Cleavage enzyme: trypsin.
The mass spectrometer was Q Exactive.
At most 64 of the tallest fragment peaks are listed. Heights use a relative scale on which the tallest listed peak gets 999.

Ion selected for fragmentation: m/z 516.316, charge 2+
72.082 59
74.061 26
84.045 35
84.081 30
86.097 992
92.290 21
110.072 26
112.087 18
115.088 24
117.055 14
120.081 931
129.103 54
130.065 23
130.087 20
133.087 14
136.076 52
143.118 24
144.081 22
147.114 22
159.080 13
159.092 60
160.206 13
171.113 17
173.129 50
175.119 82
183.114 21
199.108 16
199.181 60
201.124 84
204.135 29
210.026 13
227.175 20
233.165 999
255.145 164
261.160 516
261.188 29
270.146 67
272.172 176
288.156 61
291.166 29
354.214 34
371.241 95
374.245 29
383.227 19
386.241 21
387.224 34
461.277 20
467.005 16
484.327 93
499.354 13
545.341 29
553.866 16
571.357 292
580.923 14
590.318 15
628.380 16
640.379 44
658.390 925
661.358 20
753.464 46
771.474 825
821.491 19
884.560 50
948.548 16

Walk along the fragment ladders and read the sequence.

Precursor m/z 516.316, charge 2+, neutral mass 1030.617 Da.

y series, C-terminal end first, starting from the mass of water plus a proton (19.018):
y1 175.119: +156.101 = R
y2 272.172: +97.053 = P
y3 371.241: +99.069 = V
y4 484.327: +113.086 = L/I
y5 571.357: +87.030 = S
y6 658.390: +87.033 = S
y7 771.474: +113.084 = L/I
y8 884.560: +113.086 = L/I
Whole peptide (MH+) minus the last y ion: 147.06 = F

b series, read from the N-terminus, beginning at a proton (1.007):
b2 261.160: +260.153 = a gap that may be F + L/I (this step gives no order)
b3 374.245: +113.085 = L/I
b4 461.277: +87.032 = S

Matched to FLISSIVPR, 1030.618 Da calc. Caveat: nothing in these steps tells L from I.

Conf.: firm
Identified fragments: Imm-V = 72.082; Imm-L/I = 86.097; Imm-R-NH3 = 112.087; Imm-F = 120.081; int(IS-CO) = 173.129; y1 = 175.119; int(IS-H2O) = 183.114; int(LI-CO) = 199.181; int(IS) = 201.124; int(LI) = 227.175; a2 = 233.165; y2-NH3 = 255.145; b2 = 261.160; int(ISS-H2O) = 270.146; y2 = 272.172; int(ISS) = 288.156; y3-NH3 = 354.214; y3 = 371.241; b3 = 374.245; y7 2+ = 386.241; int(SSIV) = 387.224; b4 = 461.277; y4 = 484.327; y5 = 571.357; y6-H2O = 640.379; y6 = 658.390; y7-H2O = 753.464; y7 = 771.474; y8 = 884.560